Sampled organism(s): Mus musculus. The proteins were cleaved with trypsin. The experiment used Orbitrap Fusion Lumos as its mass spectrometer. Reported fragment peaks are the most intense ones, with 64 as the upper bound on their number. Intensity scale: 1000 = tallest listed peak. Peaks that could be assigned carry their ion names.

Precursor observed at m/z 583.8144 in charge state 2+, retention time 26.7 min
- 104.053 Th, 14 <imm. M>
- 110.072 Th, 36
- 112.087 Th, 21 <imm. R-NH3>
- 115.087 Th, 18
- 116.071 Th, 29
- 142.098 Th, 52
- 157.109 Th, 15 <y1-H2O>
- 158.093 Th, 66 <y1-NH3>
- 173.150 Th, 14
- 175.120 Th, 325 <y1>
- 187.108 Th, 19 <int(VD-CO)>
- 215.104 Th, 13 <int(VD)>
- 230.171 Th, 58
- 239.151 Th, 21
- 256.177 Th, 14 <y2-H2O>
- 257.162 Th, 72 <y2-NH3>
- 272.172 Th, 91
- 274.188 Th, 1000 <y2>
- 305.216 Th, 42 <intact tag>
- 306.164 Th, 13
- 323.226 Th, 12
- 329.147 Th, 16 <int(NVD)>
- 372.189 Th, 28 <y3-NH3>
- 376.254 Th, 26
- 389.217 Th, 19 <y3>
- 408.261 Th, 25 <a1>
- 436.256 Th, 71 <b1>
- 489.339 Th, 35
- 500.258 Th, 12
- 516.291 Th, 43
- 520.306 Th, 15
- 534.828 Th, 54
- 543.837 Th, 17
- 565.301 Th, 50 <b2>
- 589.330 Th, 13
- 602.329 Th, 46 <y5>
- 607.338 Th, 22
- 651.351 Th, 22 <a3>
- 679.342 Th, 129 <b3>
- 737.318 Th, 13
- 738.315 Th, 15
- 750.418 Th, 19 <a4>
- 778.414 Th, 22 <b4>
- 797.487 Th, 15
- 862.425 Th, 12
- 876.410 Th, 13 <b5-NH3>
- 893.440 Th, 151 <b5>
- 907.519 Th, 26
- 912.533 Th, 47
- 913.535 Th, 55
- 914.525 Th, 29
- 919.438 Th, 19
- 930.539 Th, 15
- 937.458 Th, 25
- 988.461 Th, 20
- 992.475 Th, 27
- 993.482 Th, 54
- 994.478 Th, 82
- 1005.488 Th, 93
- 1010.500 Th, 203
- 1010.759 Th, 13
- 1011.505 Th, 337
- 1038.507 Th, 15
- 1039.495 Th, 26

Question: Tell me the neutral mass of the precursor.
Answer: (m/z − 1.00728) × 2 = 1165.614 Da.

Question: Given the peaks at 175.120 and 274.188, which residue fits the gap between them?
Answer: gap=99.068; residue=valine (V); residue mass=99.068

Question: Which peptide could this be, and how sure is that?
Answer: (tmtpro)-MENVDVR
Certainty: 99%

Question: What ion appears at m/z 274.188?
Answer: Peak m/z 274.188 -> y2: the last 2 residues (VR), charge 1+.

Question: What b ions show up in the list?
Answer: b1, b2, b3, b4 and b5.